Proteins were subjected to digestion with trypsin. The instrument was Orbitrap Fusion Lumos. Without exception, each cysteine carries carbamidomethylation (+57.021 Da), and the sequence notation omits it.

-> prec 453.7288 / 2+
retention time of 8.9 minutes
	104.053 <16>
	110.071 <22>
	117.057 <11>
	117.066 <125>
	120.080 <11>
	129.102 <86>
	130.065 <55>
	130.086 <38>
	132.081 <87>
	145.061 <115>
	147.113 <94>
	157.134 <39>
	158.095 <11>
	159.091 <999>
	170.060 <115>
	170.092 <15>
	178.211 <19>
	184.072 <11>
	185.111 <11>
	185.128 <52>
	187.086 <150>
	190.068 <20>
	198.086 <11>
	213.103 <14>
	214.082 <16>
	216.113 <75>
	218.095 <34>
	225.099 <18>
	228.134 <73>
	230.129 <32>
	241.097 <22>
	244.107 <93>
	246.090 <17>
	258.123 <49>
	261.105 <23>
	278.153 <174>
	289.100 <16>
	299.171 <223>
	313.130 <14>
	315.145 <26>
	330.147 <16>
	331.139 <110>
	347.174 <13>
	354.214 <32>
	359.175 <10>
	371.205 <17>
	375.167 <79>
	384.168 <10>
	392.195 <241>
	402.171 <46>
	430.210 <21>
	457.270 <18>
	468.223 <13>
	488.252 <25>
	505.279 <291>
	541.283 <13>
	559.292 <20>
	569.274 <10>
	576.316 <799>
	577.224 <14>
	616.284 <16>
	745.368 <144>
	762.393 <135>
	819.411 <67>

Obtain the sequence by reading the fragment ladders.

The precursor ion at m/z 453.7288 carries charge 2+, so its neutral mass is 905.443 Da.

y ladder (C-terminus first), start = water + proton (19.018):
y1 147.113: +128.095 = K
y2 278.153: +131.040 = M
y3 392.195: +114.042 = N
y4 505.279: +113.084 = L/I
y5 576.316: +71.037 = A
y6 762.393: +186.077 = W
y7 819.411: +57.018 = G
Gap from the last y ion to MH+: 87.04 = S

Reading from the N-terminal end, the b series starts at a proton (1.007):
b2 145.061: +144.054 = perhaps G + S (order unknown)
b3 331.139: +186.078 = W

The peptide comes out as SGWALNMK, calculated mass 905.443 Da. The steps do not tell L from I, so the letters chosen there are not shown by the ladders.

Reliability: 0.99
Peak identities:
  159.091 imm(W)
  576.316 y_5
  505.279 y_4
  392.195 y_3
  299.171 internal-ALN
  278.153 y_2
  745.368 y_6-NH3
  762.393 y_6
  117.066 a_2
  145.061 b_2
  331.139 b_3
  147.113 y_1
  244.107 internal-GW
  129.102 y_1-H2O
  375.167 y_3-NH3
  216.113 internal-GW-CO
  228.134 internal-LN
  819.411 y_7
  185.128 internal-AL
  258.123 internal-WA
  157.134 internal-AL-CO
  130.086 y_1-NH3
  218.095 internal-NM-CO
  230.129 internal-WA-CO
  315.145 internal-GWA
  488.252 y_4-NH3
  430.210 internal-ALNM
  559.292 y_5-NH3
  371.205 internal-WAL
  246.090 internal-NM
  104.053 imm(M)
  313.130 b_3-H2O
  384.168 b_4-H2O
  359.175 internal-LNM